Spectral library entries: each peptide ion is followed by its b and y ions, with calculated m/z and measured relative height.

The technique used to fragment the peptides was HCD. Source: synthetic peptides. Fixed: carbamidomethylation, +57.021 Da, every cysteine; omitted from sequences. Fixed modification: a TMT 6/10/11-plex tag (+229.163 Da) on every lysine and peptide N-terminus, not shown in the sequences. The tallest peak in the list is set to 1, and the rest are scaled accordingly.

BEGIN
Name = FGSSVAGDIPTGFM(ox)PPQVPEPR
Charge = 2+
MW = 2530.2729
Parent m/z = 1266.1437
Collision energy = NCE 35
mz:175.119 int:0.04 y1
mz:272.172 int:0.31 y2
mz:377.239 int:0.12 b1
mz:434.260 int:0.06 b2
mz:498.267 int:0.18 y4
mz:521.292 int:0.10 b3
mz:597.336 int:0.05 y5
mz:608.324 int:0.20 b4
mz:707.393 int:0.23 b5
mz:725.394 int:0.01 y6
mz:778.430 int:0.20 b6
mz:822.447 int:0.04 y7
mz:835.451 int:0.07 b7
mz:919.500 int:0.34 y8
mz:950.478 int:1.00 b8
mz:1063.562 int:0.42 b9
mz:1066.535 int:0.02 y9
mz:1160.615 int:0.01 b10
mz:1213.603 int:0.01 y10
mz:1261.663 int:0.04 b11
mz:1270.625 int:0.01 y11
mz:1318.684 int:0.04 b12
mz:1465.752 int:0.09 b13
mz:1468.725 int:0.12 y13
mz:1581.809 int:0.06 y14
mz:1612.788 int:0.04 b14
mz:1753.858 int:0.02 y16
mz:1824.895 int:0.02 y17
END

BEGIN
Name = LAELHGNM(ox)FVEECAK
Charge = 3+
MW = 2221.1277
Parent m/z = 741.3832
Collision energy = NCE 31
mz:304.175 int:0.01 y3^2+
mz:343.254 int:0.04 b1
mz:376.276 int:0.24 y1
mz:397.242 int:0.19 b5^2+
mz:414.291 int:0.02 b2
mz:425.753 int:0.16 b6^2+
mz:447.313 int:0.30 y2
mz:482.774 int:0.60 b7^2+
mz:543.334 int:0.25 b3
mz:556.292 int:0.80 b8^2+
mz:607.344 int:0.51 y3
mz:629.826 int:0.70 b9^2+
mz:656.418 int:0.32 b4
mz:679.360 int:0.51 b10^2+
mz:715.336 int:0.02 y10^2+
mz:736.386 int:0.54 y4
mz:743.882 int:0.37 b11^2+
mz:783.866 int:0.08 y11^2+
mz:793.477 int:0.27 b5
mz:808.403 int:0.21 b12^2+
mz:840.408 int:0.08 y12^2+
mz:850.498 int:0.06 b6
mz:865.429 int:1.00 y5
mz:888.418 int:0.04 b13^2+
mz:964.497 int:0.48 y6
mz:1111.577 int:0.26 b8
mz:1258.601 int:0.02 y8
mz:1429.665 int:0.06 y10
END

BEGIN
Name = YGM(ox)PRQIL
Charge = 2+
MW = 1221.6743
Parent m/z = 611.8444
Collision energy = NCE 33
mz:132.102 int:0.12 y1
mz:245.186 int:0.21 y2
mz:373.245 int:0.04 y3
mz:393.234 int:0.56 b1
mz:425.726 int:0.83 b5^2+
mz:450.255 int:0.22 b2
mz:489.755 int:0.44 b6^2+
mz:546.297 int:0.68 b7^2+
mz:597.290 int:1.00 b3
mz:626.398 int:0.53 y5
mz:830.455 int:0.24 y7
mz:850.444 int:0.04 b5
END

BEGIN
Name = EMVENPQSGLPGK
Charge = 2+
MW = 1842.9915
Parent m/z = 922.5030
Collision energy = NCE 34
mz:359.213 int:0.19 b1
mz:376.276 int:0.10 y1
mz:433.297 int:0.03 y2
mz:490.253 int:0.25 b2
mz:506.803 int:0.01 y8^2+
mz:530.350 int:1.00 y3
mz:589.322 int:0.22 b3
mz:643.434 int:0.06 y4
mz:700.456 int:0.11 y5
mz:718.364 int:0.29 b4
mz:787.488 int:0.11 y6
mz:832.407 int:0.38 b5
mz:915.546 int:0.02 y7
mz:929.460 int:0.02 b6
mz:1012.599 int:0.25 y8
mz:1057.519 int:0.05 b7
mz:1126.642 int:0.06 y9
mz:1144.551 int:0.03 b8
mz:1201.572 int:0.07 b9
mz:1255.684 int:0.04 y10
mz:1314.656 int:0.11 b10
mz:1354.753 int:0.02 y11
mz:1485.793 int:0.01 y12
END

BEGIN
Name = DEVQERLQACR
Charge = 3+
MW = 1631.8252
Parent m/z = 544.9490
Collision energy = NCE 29
mz:175.119 int:0.71 y1
mz:335.150 int:0.15 y2
mz:345.197 int:0.40 b1
mz:402.219 int:0.56 y6^2+
mz:406.187 int:0.29 y3
mz:474.240 int:1.00 b2
mz:493.759 int:0.40 b6^2+
mz:530.769 int:0.09 y8^2+
mz:534.245 int:0.57 y4
mz:550.301 int:0.15 b7^2+
mz:573.308 int:0.78 b3
mz:580.304 int:0.71 y9^2+
mz:614.330 int:0.59 b8^2+
mz:644.825 int:0.71 y10^2+
mz:647.329 int:0.50 y5
mz:649.849 int:0.46 b9^2+
mz:701.367 int:0.38 b4
mz:729.864 int:0.65 b10^2+
mz:830.409 int:0.24 b5
END

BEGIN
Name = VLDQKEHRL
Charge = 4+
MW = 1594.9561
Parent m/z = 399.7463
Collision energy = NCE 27
mz:132.102 int:0.01 y1
mz:213.135 int:0.13 y3^2+
mz:277.656 int:0.04 y4^2+
mz:288.203 int:0.12 y2
mz:304.526 int:0.07 y5^3+
mz:329.239 int:0.68 b1
mz:347.212 int:0.25 y6^3+
mz:385.554 int:0.05 y7^3+
mz:423.249 int:0.02 y8^3+
mz:425.262 int:0.49 y3
mz:436.927 int:0.02 b7^3+
mz:442.323 int:0.49 b2
mz:456.285 int:0.75 y5^2+
mz:488.961 int:0.02 b8^3+
mz:520.314 int:0.26 y6^2+
mz:521.837 int:0.30 b5^2+
mz:554.305 int:0.49 y4
mz:557.350 int:1.00 b3
mz:577.828 int:0.23 y7^2+
mz:586.358 int:0.09 b6^2+
mz:634.370 int:0.06 y8^2+
mz:685.408 int:0.02 b4
END

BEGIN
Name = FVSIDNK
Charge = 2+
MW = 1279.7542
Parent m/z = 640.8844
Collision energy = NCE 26
mz:377.239 int:0.25 b1
mz:476.307 int:0.25 b2
mz:490.319 int:1.00 y2
mz:791.450 int:1.00 b5
mz:805.462 int:0.50 y5
mz:904.530 int:0.50 y6
END

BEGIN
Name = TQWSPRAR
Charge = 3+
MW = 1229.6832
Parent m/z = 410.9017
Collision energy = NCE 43
mz:175.119 int:1.00 y1
mz:246.156 int:0.30 y2
mz:250.159 int:0.14 y4^2+
mz:293.675 int:0.09 y5^2+
mz:331.218 int:0.55 b1
mz:386.714 int:0.08 y6^2+
mz:450.744 int:0.08 y7^2+
mz:459.276 int:0.95 b2
mz:499.310 int:0.12 y4
mz:586.342 int:0.12 y5
mz:645.356 int:0.10 b3
mz:732.388 int:0.04 b4
mz:772.421 int:0.07 y6
mz:900.480 int:0.06 y7
END